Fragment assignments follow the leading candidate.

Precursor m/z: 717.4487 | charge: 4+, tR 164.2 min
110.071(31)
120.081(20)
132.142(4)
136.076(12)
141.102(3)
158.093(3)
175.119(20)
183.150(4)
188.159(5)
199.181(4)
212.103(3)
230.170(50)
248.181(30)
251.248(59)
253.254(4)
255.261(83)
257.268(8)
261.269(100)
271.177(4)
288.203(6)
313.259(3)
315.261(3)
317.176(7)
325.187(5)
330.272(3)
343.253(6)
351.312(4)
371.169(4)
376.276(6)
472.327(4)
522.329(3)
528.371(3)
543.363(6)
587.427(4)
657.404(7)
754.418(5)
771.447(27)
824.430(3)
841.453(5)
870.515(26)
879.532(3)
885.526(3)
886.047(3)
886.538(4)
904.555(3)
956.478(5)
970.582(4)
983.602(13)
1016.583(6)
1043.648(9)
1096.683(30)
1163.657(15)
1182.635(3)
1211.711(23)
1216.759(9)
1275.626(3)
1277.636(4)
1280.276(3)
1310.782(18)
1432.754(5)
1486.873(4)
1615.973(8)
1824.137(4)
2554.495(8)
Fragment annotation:
| m/z | ion |
|---|---|
| 175.119 | y1 +R |
| 288.203 | y2 +I |
| 472.327 | y4 +AI |
| 543.363 | y5 +A |
| 657.404 | y6 +N |
| 771.447 | y7 +N |
| 870.515 | y8 +V |
| 983.602 | y9 +L |
| 1096.683 | y10 +L |
| 1211.711 | y11 +D |
| 1310.782 | y12 +V |
| 1824.137 | y15 +VGK[TMT6plex] |
| 587.427 | b1 +[TMT6plex]-K[TMT6plex] |
| 1043.648 | b5 |
| 522.329 | b5²⁺ |
| 886.047 | b10²⁺ |
| 158.093 | y1-NH3 |
| 271.177 | y2-NH3 |
| 754.418 | y7-NH3 |
| 371.169 | int(NNAA) |
| 230.170 | intact tag |
Candidate: [TMT6plex]-K[TMT6plex]VIEDVGK[TMT6plex]VDLLVNNAAIIR
Posterior probability: 99%
Mods: a TMT 6/10/11-plex tag on the N-terminus, a TMT 6/10/11-plex tag on K1 and a TMT 6/10/11-plex tag on K8 | Chemical formula: C121[13C]12H231N30[15N]3O35 | Precursor error: +1.1 ppm | Intensity explained: 35% | Measured neutral mass: 2865.766 Da | Stretches of unproven order: V2-D5, V6-K8, A17-I18

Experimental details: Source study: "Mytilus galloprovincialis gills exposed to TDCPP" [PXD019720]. The sample comes from Mytilus galloprovincialis. Sample conditions: run type: fraction series; material: gills; mixed conditions: control, solvent control (acetone) and TDCPP 10 µg/L at 7 and 28 days; extract: high pH reversed-phase peptide fraction; fraction: fraction 8. The digesting enzyme was trypsin. Instrument: LTQ Orbitrap Elite.